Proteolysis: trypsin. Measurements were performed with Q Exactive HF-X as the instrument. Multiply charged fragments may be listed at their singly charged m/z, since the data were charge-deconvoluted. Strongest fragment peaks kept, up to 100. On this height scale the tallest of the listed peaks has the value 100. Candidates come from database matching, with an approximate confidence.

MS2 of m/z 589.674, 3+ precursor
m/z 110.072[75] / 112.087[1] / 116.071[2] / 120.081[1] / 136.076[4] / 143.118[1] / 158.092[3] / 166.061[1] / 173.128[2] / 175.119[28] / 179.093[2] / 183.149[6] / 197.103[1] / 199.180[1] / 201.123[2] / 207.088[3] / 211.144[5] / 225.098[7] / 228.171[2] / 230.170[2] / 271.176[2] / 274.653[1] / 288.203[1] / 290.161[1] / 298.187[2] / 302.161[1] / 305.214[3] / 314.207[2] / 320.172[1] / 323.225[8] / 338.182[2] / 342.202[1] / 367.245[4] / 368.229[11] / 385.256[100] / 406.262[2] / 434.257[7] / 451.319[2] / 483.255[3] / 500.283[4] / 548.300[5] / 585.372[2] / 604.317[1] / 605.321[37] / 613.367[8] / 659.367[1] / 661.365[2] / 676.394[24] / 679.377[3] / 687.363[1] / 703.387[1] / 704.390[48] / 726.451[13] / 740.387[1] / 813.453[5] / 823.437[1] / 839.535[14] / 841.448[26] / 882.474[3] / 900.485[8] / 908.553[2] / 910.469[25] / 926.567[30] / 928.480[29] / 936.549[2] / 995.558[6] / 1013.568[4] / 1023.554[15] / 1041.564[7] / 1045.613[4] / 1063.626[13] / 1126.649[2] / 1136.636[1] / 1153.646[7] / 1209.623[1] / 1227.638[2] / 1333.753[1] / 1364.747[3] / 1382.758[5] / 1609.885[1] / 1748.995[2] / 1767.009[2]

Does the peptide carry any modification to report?
Yes. On the peptide: a TMTpro tag on the N-terminus.

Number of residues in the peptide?
It contains 13 residues.

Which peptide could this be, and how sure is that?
{"(tmtpro)-ENGVHSLLIDPLR": "firm"}

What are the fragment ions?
{"175.12": "y1", "288.20": "y2", "385.26": "y3", "500.28": "y4", "613.37": "y5", "726.45": "y6", "839.54": "y7", "926.57": "y8", "1063.63": "y9", "1333.75": "y12", "434.26": "b1", "548.30": "b2", "605.32": "b3", "704.39": "b4", "841.45": "b5", "928.48": "b6", "1041.56": "b7", "1382.76": "b10", "158.09": "y1-NH3", "271.18": "y2-NH3", "367.25": "y3-H2O", "368.23": "y3-NH3", "483.26": "y4-NH3", "908.55": "y8-H2O", "1045.61": "y9-H2O", "687.36": "b4-NH3", "823.44": "b5-H2O", "910.47": "b6-H2O", "1023.55": "b7-H2O", "1136.64": "b8-H2O", "1364.75": "b10-H2O", "406.26": "a1", "676.39": "a4", "813.45": "a5", "900.49": "a6", "1013.57": "a7", "1767.01": "prec", "173.13": "int. SL-CO", "183.15": "int. PL-CO", "197.10": "int. HS-CO", "201.12": "int. SL", "207.09": "int. HS-H2O", "211.14": "int. PL", "225.10": "int. HS", "314.21": "int. SLL", "320.17": "int. HSL-H2O", "338.18": "int. HSL", "342.20": "int. LID", "110.07": "Imm-H", "112.09": "Imm-R-NH3", "305.21": "tag ion"}

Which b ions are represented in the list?
b1, b2, b3, b4, b5, b6, b7 and b10.

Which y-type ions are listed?
y1, y2, y3, y4, y5, y6, y7, y8, y9 and y12.

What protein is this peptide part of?
Myopalladin (MYPN, A0A9F5MU78), residues 1167 to 1179.